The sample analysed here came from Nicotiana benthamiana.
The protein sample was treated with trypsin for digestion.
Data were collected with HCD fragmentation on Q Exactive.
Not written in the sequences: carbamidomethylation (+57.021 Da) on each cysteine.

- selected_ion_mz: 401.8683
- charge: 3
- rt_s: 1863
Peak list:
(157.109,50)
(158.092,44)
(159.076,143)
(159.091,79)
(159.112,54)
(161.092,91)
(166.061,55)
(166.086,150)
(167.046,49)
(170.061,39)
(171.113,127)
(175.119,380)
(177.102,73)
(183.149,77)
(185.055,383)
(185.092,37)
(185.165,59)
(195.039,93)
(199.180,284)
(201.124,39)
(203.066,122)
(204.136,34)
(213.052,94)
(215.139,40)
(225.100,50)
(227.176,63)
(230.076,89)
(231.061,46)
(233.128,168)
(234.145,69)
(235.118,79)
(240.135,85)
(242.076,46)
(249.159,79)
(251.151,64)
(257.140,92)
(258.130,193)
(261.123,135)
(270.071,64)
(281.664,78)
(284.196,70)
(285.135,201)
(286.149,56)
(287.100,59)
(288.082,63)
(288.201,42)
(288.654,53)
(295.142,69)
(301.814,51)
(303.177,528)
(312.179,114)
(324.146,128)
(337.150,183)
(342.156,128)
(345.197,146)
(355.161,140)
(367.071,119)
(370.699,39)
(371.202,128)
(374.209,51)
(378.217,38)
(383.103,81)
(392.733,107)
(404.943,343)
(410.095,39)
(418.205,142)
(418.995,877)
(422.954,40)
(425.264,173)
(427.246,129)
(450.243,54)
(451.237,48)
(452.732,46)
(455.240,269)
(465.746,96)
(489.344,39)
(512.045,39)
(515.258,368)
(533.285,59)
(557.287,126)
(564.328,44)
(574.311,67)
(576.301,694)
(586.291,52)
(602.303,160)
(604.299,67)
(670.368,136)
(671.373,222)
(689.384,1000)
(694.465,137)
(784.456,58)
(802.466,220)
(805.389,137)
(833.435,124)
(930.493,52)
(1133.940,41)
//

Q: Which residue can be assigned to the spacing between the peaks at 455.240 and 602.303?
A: The distance between the peaks is 147.063, which fits the residue mass of phenylalanine (F), 147.068.

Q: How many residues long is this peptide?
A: 10 amino acid residues.

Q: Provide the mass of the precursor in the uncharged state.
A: Computed: 1202.583 Da. Method: (m/z − 1.00728) × 3.

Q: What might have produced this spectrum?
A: HFGLFSPDQR (confidence 0.99)

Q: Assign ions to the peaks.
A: [(157.11, "y1-H2O+"), (158.09, "y1-NH3+"), (175.12, "y1+"), (257.14, "a2+"), (258.13, "y4++"), (285.14, "b2+"), (286.15, "y2-NH3+"), (303.18, "y2+"), (324.15, "b3-H2O+"), (342.16, "b3+"), (418.21, "y3+"), (427.25, "a4+"), (455.24, "b4+"), (515.26, "y4+"), (574.31, "a5+"), (602.30, "b5+")]

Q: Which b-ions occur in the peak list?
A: b2, b3, b4 and b5.

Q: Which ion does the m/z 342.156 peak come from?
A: m/z 342.156 represents b3+, namely the first 3 residues (HFG), charge 1+.

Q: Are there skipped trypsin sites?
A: Count: 0.

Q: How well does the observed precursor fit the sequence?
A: Using the theoretical m/z of 401.8684, one obtains an error of -0.2 ppm.